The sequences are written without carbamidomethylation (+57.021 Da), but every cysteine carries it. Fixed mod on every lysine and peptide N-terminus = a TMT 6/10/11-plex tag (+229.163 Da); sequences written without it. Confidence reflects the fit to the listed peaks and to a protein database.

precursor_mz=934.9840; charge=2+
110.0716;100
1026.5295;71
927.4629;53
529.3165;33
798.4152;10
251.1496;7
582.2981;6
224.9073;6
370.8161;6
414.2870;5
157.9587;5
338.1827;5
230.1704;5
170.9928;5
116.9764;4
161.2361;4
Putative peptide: LADGPDEVHLSAIATM (good)
PTMs: only the fixed ones; Mass error: -1.0 ppm; Bond coverage: 6 of 15; From protein: Acyl-CoA dehydrogenase family member 11 (ACAD11, Q709F0); Residues: 752-767; Species: Homo sapiens; Neutral mass: 1867.953 Da
Fragment annotation: imm(H) (110.0716), whole tag (230.1704), internal HL (251.1496), internal HLS (338.1827), b2 (414.2870), b3 (529.3165), b9++ (582.2981), b6 (798.4152), b7 (927.4629), b8 (1026.5295)

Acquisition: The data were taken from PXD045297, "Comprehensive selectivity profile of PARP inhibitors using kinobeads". Sample organism: Homo sapiens. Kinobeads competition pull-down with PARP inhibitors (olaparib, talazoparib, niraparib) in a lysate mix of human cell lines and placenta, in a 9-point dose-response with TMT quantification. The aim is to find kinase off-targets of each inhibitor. Lysate mix (HEK293, K-562, placenta, HepG2) incubated with kinobeads and inhibitor dose series (30 uM start, 5-fold dilution); TMT labelled, no offline fractionation, Orbitrap LC-MS/MS. Protease: trypsin.